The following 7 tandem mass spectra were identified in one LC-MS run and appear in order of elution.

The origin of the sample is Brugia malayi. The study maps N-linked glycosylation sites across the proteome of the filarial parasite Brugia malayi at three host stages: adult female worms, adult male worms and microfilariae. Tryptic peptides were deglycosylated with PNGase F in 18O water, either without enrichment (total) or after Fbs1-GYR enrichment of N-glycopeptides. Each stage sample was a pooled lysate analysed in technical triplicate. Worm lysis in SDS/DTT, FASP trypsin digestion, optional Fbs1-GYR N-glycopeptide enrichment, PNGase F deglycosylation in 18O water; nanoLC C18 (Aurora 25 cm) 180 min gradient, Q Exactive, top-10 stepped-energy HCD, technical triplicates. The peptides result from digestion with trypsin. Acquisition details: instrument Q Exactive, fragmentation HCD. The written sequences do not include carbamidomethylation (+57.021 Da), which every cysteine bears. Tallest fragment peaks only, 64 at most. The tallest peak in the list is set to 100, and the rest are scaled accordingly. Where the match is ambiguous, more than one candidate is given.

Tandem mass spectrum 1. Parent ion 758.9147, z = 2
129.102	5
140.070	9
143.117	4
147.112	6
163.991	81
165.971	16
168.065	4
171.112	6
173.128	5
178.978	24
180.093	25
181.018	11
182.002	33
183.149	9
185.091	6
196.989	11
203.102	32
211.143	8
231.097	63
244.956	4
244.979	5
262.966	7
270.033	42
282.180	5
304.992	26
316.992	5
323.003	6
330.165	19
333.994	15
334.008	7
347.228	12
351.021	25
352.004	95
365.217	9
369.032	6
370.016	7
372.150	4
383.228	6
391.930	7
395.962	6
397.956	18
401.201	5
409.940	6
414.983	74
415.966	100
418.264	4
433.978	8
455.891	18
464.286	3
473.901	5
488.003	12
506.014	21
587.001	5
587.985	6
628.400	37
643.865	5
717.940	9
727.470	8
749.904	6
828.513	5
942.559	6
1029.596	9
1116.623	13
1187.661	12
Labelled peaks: y1 +K (147.112), y3 +TV (347.228), y4 +A (418.264), y6 +PL (628.400), y7 +V (727.470), y8 +T (828.513), y9 +N (942.559), y10 +S (1029.596), y11 +S (1116.623), y12 +A (1187.661), y13²⁺ +V (643.865), b2 +TE (231.097), b3 +V (330.165), b4 +A (401.201), y1-H2O (129.102), a2 (203.102), prec-H2O²⁺ (749.904), internal PLA (282.180), internal PLAT (383.228)
Match: TEVASSNTVPLATVK, 0.99
Calculated mass: 1515.8144 Da
Error: +0.3 ppm
Cleavages seen: 11 of 14

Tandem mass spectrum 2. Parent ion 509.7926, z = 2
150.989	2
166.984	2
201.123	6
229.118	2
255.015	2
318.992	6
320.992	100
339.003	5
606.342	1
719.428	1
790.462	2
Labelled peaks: y6 (606.342), y7 +L (719.428), y8 +A (790.462), b2 +DL (229.118), a2 (201.123)
Match: DLALTSGTIK, 0.90
Calculated mass: 1017.5706 Da
Error: +0.0 ppm
Cleavages seen: 3 of 9
Protein match: Elongin-C (Bma-elc-1, A0A0I9R329)
Location: 31-40

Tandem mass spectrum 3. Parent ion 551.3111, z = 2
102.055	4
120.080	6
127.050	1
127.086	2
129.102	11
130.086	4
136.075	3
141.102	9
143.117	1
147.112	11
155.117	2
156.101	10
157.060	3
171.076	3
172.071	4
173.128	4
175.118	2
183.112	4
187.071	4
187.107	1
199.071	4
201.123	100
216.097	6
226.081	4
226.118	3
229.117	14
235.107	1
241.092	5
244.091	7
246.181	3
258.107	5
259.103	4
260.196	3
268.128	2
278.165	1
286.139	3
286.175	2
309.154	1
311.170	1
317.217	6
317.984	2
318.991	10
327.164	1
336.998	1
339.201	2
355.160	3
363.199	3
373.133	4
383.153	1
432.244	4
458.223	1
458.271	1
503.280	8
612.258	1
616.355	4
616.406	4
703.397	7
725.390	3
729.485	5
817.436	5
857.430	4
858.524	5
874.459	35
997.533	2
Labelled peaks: y1 +K (147.112), y2 +L (260.196), y7 (729.485), y8 +E (858.524), b2 +NE (244.091), b3 +E (373.133), y1-H2O (129.102), y1-NH3 (130.086), b2-H2O (226.081), a2 (216.097), imm E (102.055)
Match: NEELATAILK, 0.90
Calculated mass: 1100.6077 Da
Error: -0.1 ppm
Cleavages seen: 4 of 9
Protein match: vesicle-fusing ATPase (Bm1994, A0A0J9XXY9)
Location: 15-24

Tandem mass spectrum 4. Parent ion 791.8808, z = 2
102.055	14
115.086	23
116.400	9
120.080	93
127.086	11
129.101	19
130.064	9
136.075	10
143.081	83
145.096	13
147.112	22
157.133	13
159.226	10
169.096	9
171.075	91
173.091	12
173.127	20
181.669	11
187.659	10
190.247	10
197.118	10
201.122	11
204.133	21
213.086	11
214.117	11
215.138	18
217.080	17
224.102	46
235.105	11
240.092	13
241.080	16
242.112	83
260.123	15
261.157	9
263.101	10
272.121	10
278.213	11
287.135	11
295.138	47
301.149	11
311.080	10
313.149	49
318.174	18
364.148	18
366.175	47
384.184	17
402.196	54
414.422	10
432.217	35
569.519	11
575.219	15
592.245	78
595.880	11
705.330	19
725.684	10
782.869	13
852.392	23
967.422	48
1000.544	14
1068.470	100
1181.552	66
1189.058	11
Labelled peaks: y1 +K (147.112), y2 +G (204.133), y3 +N (318.174), y4 +N (432.217), y5 +C (592.245), y6 +L (705.330), y7 +F (852.392), y8 +D (967.422), y9 +T (1068.470), y10 +I (1181.552), b2 +AA (143.081), b5 +STA (402.196), y1-H2O (129.101), y3-NH3 (301.149), y5-NH3 (575.219), b4-H2O (313.149), b5-H2O (384.184), a2 (115.086), prec-H2O²⁺ (782.869), internal TA-CO (145.096), internal TA (173.091), internal IT (215.138), internal TD (217.080), internal DF-CO (235.105), internal AST-H2O (242.112), internal AST (260.123), internal FL (261.157), internal DF (263.101), internal TDF (364.148), imm F (120.080)
Match: AASTAITDFLCNNGK, 0.99
Calculated mass: 1581.7457 Da
Error: +0.8 ppm
Cleavages seen: 11 of 14
Protein match: BMA-MYO-3 (Bma-myo-3, A0A1P6BIP7)
Location: 750-764

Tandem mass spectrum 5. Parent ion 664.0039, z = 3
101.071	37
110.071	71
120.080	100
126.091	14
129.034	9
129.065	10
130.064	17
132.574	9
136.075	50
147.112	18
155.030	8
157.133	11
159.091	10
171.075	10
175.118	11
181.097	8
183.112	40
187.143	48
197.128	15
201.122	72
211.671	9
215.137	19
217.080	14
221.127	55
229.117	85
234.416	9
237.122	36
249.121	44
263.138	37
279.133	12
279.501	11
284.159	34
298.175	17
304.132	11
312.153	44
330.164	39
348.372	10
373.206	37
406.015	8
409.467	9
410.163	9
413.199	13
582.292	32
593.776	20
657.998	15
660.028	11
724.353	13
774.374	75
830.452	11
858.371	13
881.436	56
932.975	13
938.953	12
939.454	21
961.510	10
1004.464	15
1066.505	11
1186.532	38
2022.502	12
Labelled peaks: y1 +K (147.112), y3 +PE (373.206), y7 (858.371), y11²⁺ (593.776), y14²⁺ +TFL (774.374), y16²⁺ +TL (881.436), y17²⁺ +D (938.953), b2 +ID (229.117), b3 +T (330.164), b3-H2O (312.153), a2 (201.122), prec-H2O³⁺ (657.998), internal GA-CO (101.071), internal GA (129.065), internal TL-CO (187.143), internal TL-H2O (197.128), internal TL (215.137), internal DT (217.080), internal TF-CO (221.127), internal TF (249.121), imm H (110.071), imm F (120.080), y17²⁺+i (939.454)
Match: IDTLTFLSGALCTHSPEK, 0.90
Calculated mass: 1988.9877 Da
Error: +1.1 ppm
Cleavages seen: 8 of 17

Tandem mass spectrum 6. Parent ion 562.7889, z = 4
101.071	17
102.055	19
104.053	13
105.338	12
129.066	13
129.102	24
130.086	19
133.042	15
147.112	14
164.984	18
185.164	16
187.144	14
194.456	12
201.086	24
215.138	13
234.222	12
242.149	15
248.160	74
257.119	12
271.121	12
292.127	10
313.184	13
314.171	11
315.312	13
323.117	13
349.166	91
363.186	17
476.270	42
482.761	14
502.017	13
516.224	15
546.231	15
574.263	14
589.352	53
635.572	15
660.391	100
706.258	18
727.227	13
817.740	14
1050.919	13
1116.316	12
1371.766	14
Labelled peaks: y1 +K (147.112), y2 +T (248.160), y3 +D (363.186), y4 +L (476.270), y5 +L (589.352), y6 +A (660.391), b4 (546.231), b5 +C (706.258), b9²⁺ (574.263), y1-H2O (129.102), y1-NH3 (130.086), b2-NH3 (271.121), internal TL-CO (187.144), internal AE (201.086), internal TL (215.138), internal LQ (242.149), internal LQA (313.184), internal AEL (314.171), imm Q (101.071), imm E (102.055), imm M (104.053), imm C(cam) (133.042)
Match: MREECQTLVAELQALLDTK, 0.99
Calculated mass: 2247.1239 Da
Error: +1.2 ppm
Cleavages seen: 9 of 18
Protein match: BMA-IFB-1, isoform b (bma-ifb-1, A0A0J9XVJ6)
Location: 396-414

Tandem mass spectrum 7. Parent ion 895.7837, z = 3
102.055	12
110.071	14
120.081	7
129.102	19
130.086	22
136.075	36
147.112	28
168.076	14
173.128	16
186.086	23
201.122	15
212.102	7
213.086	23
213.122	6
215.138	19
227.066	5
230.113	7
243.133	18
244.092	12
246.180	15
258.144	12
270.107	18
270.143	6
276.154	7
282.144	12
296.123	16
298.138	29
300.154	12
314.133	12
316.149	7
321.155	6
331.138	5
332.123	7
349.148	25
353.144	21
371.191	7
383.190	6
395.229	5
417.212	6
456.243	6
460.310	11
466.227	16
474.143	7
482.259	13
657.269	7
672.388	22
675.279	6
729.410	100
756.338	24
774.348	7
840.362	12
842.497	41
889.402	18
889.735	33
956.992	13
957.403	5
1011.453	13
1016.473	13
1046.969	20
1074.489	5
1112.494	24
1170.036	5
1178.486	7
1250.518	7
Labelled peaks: y1 +K (147.112), y2 +V (246.180), y4 +TI (460.310), y6 +PD (672.388), y7 +G (729.410), y8 +L (842.497), b3 +DSL (316.149), b6 +EET (675.279), b7 +V (774.348), b9 +LE (1016.473), y1-H2O (129.102), y1-NH3 (130.086), b3-H2O (298.138), b6-H2O (657.269), b7-H2O (756.338), internal GPD (270.107), internal LEG-H2O (282.144), internal PDT-H2O (296.123), internal LEG (300.154), internal PDT (314.133), internal LEGA (371.191), internal LGPD (383.190), internal NEDD (474.143), imm E (102.055)
Match: DSLEETVLEGAINEDDILGPDTIVK, 0.90
Calculated mass: 2684.3280 Da
Error: +0.5 ppm
Cleavages seen: 10 of 24
Protein match: Bm10834 (Bm10834, A0A0K0IPP2)
Location: 56-80